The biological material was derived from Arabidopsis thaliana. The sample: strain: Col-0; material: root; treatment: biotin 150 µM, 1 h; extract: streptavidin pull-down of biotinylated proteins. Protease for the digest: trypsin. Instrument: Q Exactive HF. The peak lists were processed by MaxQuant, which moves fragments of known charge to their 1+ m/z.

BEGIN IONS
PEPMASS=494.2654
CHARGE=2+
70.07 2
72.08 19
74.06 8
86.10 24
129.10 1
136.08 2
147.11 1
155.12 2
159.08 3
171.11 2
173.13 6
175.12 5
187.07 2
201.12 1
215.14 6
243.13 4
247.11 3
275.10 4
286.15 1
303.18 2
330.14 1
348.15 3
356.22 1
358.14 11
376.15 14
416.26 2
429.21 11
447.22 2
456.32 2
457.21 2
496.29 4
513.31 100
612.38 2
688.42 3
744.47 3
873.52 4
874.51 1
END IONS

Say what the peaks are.
* 175.12 = y1
* 303.18 = y2
* 416.26 = y3
* 513.31 = y4
* 612.38 = y5
* 275.10 = b2
* 376.15 = b3
* 286.15 = y2-NH3
* 496.29 = y4-NH3
* 358.14 = b3-H2O
* 457.21 = b4-H2O
* 247.11 = a2
* 348.15 = a3
* 173.13 = int(TV-CO)
* 201.12 = int(TV)
* 70.07 = imm P
* 72.08 = imm V
* 74.06 = imm T
* 86.10 = imm L/I
* 136.08 = imm Y

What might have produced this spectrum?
{"[-17.0265]-QYTVPLQR": 0.99}

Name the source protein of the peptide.
NADP-dependent malic enzyme 2 (NADP-ME2, Q9LYG3), residues 98 to 105 (shared; other genes: 4).

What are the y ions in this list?
y1, y2, y3, y4 and y5.

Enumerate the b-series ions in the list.
b2 and b3.

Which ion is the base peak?
m/z 513.31 is identified as y4, representing the last 4 residues (PLQR), charge 1+.